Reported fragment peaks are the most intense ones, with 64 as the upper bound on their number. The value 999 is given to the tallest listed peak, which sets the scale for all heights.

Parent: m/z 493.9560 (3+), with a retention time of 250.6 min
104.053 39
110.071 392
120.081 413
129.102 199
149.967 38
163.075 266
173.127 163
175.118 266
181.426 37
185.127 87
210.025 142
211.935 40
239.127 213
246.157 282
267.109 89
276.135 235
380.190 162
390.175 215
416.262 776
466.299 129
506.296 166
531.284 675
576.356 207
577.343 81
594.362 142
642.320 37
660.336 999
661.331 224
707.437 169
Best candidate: QPLIAALLEDGLAR [0.99]
Calculated monoisotopic mass: 1478.8457 Da; Precursor error: +0.3 ppm; Explained intensity: 58%; Bond coverage: 7 of 13; Protein: Ribosomal RNA small subunit methyltransferase J (rsmJ, Q88MQ7); Precursor neutral mass: 1478.846 Da; Order not shown by the fragments: Q1-A6, G11-L12
Annotation: y1 175.12 | y2 246.16 | y4 416.26 | y5 531.28 | y6 660.34 | b6 594.36 | b7 707.44 | y6-H2O 642.32 | b5-NH3 506.30 | b6-H2O 576.36 | b6-NH3 577.34 | internal IA 185.13 | internal PLIAA 466.30

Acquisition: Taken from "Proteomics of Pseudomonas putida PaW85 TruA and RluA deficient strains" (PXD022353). Sampled organism(s): Pseudomonas putida KT2440. Conditions of this sample: strain: PaW85 (KT2440 isogenic); material: whole cells; genotype: truA deletion; medium: M9 glucose + casamino acids; time: mid-log phase. Protein digestion was performed with trypsin. Mass spectrometer: LTQ Orbitrap XL.